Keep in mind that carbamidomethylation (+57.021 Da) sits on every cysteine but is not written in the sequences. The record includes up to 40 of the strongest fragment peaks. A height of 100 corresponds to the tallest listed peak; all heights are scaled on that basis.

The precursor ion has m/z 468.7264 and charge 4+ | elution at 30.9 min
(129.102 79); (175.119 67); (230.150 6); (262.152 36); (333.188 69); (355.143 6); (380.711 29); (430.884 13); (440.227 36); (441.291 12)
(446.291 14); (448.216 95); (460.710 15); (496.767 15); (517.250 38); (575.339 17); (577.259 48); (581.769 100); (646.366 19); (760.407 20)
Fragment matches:
175.119 y1
230.150 b2
262.152 y2
333.188 y3
440.227 b8++
448.216 y4
496.767 b9++
577.259 y5
Peptide: TKQGQAHQISSEEDASR - confident
Modifications: none
Calculated monoisotopic mass: 1870.8769 Da
Mass error: -0.2 ppm
Explained intensity: 51%
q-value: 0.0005
From protein: ATP-binding protein (PP_3988, Q88FU4)
Taxon: Pseudomonas putida
Residues the ladder does not order: T1-K2, Q3-Q8, S10-E12

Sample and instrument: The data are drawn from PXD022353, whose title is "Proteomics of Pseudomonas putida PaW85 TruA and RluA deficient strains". Taxon: Pseudomonas putida KT2440. Sample conditions: strain: PaW85 (KT2440 isogenic); material: whole cells; genotype: truA deletion; medium: M9 glucose + casamino acids; time: mid-log phase. For digestion, trypsin was used. The mass spectrometer was LTQ Orbitrap XL.